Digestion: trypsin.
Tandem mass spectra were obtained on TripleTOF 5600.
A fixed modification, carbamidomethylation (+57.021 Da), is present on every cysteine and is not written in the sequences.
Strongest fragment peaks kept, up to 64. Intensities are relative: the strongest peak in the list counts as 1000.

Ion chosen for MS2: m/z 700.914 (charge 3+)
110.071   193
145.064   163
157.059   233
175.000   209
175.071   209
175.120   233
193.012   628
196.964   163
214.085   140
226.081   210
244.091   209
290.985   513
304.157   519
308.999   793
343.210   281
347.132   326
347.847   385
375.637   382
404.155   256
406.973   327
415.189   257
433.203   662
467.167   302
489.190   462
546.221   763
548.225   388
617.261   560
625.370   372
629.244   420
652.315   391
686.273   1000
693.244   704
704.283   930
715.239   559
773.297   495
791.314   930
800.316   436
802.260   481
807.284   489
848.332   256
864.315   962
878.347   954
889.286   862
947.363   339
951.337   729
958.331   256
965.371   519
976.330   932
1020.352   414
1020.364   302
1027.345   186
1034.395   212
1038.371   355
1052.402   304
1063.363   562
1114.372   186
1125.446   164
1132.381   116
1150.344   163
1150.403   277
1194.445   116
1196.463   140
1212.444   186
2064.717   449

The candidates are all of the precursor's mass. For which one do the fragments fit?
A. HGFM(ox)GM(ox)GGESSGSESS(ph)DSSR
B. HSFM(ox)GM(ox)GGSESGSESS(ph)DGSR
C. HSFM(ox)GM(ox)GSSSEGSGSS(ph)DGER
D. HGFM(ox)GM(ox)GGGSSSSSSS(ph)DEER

D fits best.

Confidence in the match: 0.90
Other contenders: HGFM(ox)GM(ox)GGGSSSSSS(ph)SDEER - 0.10
Peak annotations for the first candidate: 110.07 immonium H | 157.06 int. SS-18 | 175.07 int. SS | 175.12 y1 | 304.16 y2 | 347.13 b6(2+) | 375.64 b7(2+) | 404.16 b8(2+) | 415.19 y3-18 | 433.20 y3 | 467.17 b10-18(2+) | 489.19 b4 | 546.22 b5 | 548.23 y4 | 617.26 y5-98 | 629.24 b6-64 | 686.27 b7-64 | 693.24 b6 | 704.28 y6-98 | 715.24 y5 | 791.31 y7-98 | 800.32 b9-64 | 802.26 y6 | 807.28 b8 | 864.32 b9 | 878.35 y8-98 | 889.29 y7 | 951.34 b10 | 958.33 y8-18 | 965.37 y9-98 | 976.33 y8 | 1020.36 b11-18 | 1038.37 b11 | 1052.40 y10-98 | 1063.36 y9 | 1132.38 y10-18 | 1150.40 y10 | 1194.45 b13-18 | 1196.46 y12-98 | 1212.44 b13